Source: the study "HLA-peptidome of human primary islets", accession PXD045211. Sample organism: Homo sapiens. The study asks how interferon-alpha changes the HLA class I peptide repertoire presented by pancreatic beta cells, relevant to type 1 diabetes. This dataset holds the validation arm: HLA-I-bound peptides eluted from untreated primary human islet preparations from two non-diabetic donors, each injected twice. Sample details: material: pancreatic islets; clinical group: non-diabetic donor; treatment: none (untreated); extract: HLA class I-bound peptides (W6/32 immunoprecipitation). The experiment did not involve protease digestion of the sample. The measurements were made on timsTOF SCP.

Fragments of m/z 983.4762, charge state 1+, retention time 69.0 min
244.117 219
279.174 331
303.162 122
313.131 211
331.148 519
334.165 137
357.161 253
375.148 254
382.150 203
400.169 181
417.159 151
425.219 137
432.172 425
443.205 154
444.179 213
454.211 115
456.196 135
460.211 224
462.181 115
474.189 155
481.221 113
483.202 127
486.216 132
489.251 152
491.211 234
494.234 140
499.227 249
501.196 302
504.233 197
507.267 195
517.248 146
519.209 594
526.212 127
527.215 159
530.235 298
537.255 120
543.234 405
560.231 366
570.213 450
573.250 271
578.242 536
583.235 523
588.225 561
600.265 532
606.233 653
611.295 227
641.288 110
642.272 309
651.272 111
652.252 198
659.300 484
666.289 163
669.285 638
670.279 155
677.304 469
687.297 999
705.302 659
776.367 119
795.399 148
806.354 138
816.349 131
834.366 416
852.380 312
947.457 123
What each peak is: 279.174 [y2+], 795.399 [y7+], 375.148 [b3+], 432.172 [b4+], 519.209 [b5+], 606.233 [b6+], 705.302 [b7+], 852.380 [b8+], 501.196 [b5-H2O+], 588.225 [b6-H2O+], 687.297 [b7-H2O+], 834.366 [b8-H2O+], 491.211 [a5+], 578.242 [a6+], 677.304 [a7+], 462.181 [internal MWGS]
ID: GMWGSSVFL
How sure: high, 99%
Modifications: none; Theoretical neutral mass: 982.4582 Da; Bonds covered: 7 of 8; Taxon: Homo sapiens; Measured neutral mass: 982.469 Da